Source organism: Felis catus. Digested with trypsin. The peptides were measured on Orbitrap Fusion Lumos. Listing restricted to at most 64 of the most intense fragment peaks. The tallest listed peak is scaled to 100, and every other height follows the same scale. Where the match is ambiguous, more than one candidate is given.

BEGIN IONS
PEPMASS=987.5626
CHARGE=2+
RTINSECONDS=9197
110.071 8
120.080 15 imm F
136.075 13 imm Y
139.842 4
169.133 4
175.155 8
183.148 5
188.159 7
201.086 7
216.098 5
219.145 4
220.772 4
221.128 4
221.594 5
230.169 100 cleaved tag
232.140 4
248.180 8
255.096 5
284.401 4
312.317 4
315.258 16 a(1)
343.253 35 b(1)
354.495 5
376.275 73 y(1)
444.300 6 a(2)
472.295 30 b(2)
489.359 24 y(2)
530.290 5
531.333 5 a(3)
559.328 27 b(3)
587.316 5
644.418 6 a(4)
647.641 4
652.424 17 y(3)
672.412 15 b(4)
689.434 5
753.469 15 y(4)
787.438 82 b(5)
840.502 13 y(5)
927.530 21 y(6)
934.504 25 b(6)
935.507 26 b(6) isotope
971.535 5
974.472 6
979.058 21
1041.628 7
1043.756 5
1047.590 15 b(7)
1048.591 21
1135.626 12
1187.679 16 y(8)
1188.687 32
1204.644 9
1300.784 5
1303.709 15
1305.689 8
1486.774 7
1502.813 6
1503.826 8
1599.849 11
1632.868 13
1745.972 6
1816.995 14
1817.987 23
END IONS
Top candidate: [TMT6plex]-LESLDFLSSTYLK[TMT6plex] [confident, 99%]
Formula: C86[13C]8H150N16[15N]2O27 | Calculated mass: 1973.1127 Da | Precursor error: -1.0 ppm | Explained intensity: 63% | Bonds covered: 12 of 12 | From protein: N-acetylneuraminate lyase (NPL, A0ABI7WEC0) | Position in protein: 300-312 | Protein's organism: Felis catus | Neutral mass: 1973.111 Da